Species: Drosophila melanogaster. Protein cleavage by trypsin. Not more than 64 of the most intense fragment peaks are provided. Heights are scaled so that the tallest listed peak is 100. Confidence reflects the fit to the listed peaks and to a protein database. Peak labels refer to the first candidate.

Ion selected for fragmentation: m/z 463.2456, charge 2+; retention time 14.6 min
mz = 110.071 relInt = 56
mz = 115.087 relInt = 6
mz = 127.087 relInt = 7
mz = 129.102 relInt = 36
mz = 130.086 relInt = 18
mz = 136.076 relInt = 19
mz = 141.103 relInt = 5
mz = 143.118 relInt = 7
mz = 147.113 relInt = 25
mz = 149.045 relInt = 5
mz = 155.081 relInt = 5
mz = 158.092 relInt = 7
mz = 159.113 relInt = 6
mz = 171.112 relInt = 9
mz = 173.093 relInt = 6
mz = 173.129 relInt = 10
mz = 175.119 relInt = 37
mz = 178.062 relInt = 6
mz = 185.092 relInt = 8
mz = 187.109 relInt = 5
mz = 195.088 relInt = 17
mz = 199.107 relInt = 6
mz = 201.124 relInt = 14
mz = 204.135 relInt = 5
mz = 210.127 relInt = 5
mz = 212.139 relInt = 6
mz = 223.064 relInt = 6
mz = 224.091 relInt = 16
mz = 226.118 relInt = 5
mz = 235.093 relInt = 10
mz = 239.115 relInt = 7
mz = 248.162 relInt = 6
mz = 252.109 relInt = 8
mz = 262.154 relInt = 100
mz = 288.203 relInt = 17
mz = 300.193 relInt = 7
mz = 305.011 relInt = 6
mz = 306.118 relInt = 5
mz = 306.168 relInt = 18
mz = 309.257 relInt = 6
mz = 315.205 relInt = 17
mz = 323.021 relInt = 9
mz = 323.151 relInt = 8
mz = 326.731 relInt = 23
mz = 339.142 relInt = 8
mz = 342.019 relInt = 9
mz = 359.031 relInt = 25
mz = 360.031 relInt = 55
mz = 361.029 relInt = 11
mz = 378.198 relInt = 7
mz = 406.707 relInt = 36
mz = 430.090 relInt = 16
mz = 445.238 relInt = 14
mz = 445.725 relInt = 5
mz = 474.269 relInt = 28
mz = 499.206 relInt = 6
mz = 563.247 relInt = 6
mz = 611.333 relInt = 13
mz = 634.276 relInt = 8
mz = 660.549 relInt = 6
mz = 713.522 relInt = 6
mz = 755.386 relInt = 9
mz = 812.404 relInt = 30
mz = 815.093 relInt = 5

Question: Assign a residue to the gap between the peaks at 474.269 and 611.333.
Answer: It works out to 137.064, which fits histidine (H) (residue mass 137.059).

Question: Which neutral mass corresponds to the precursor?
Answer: It comes to 924.477 Da, via (m/z − 1.00728) × 2.

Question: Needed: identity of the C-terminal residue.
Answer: Arginine (R)

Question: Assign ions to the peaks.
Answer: y1+ +R at 175.119; y2+ +I at 288.203; y4+ +GE at 474.269; y5+ +H at 611.333; y5++ at 306.168; y7+ +GS at 755.386; y7++ at 378.198; y8+ +G at 812.404; y8++ at 406.707; b2+ +LG at 171.112; y1-NH3+ at 158.092; b3-H2O+ at 210.127; a2+ at 143.118; internal GGSH at 339.142; imm(H) at 110.071

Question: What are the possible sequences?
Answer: LGGSHGEIR
Confidence: very high
Lower-ranked matches: n/a

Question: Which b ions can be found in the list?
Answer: b2.